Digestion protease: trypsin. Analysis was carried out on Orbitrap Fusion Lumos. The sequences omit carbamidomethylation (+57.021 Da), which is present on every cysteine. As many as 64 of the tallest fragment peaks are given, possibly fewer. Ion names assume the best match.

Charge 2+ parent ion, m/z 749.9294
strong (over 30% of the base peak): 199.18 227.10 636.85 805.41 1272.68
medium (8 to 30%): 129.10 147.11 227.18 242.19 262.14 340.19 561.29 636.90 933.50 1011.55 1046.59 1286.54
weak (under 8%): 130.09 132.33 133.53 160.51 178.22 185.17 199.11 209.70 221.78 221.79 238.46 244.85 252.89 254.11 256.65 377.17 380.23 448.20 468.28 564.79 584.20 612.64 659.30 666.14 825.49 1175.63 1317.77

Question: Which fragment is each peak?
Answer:
636.85  y11(2+)
805.41  y7
227.10  int(PE)
1272.68  y11
199.18  a2
129.10  y1-H2O
1046.59  y9
262.14  y2
933.50  y8
340.19  int(LPE)
227.18  b2
242.19  int(IK)
147.11  y1
561.29  y5
1175.63  y10
659.30  int(PFIADD)
448.20  y4
199.11  int(PE-CO)
468.28  int(PEIK)
377.17  y3
130.09  y1-NH3

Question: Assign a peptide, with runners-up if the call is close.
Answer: LLPEIKPFIADDK [confident, 99%]

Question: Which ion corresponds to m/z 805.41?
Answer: m/z 805.41 = y7; the last 7 residues (PFIADDK), charge 1+.